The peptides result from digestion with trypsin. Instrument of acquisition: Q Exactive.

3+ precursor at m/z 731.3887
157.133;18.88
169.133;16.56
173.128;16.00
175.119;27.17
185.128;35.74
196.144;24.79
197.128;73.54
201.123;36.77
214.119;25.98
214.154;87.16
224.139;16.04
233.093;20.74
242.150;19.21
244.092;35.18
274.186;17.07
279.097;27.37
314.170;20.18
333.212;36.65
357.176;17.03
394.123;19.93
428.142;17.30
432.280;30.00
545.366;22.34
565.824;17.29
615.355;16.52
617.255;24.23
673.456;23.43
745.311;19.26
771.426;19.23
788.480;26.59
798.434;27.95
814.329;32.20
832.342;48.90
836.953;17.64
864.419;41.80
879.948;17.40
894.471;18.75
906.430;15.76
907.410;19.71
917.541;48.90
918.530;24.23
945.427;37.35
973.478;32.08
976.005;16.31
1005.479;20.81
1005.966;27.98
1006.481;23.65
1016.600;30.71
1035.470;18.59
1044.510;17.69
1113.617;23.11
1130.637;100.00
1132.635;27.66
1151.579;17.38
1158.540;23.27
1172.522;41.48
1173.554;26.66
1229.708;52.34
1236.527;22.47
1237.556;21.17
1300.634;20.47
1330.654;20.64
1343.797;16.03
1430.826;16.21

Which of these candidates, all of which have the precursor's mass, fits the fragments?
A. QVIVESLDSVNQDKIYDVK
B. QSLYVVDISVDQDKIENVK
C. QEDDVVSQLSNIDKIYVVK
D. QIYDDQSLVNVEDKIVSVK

D, that is, QIYDDQSLVNVEDKIVSVK.

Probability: 99%
Assignments: 333.212 [y3]; 432.280 [y4]; 545.366 [y5]; 673.456 [y6]; 788.480 [y7]; 917.541 [y8]; 1016.600 [y9]; 1130.637 [y10]; 565.824 [y10++]; 1229.708 [y11]; 615.355 [y11++]; 836.953 [y15++]; 894.471 [y16++]; 976.005 [y17++]; 242.150 [b2]; 1113.617 [y10-NH3]; 224.139 [b2-H2O]; 617.255 [b5-H2O]; 745.311 [b6-H2O]; 832.342 [b7-H2O]; 945.427 [b8-H2O]; 1044.510 [b9-H2O]; 1158.540 [b10-H2O]; 214.154 [a2]; 173.128 [int SL-CO]; 201.123 [int SL]; 214.119 [int VN]; 244.092 [int DQ]; 279.097 [int YD]; 394.123 [int YDD]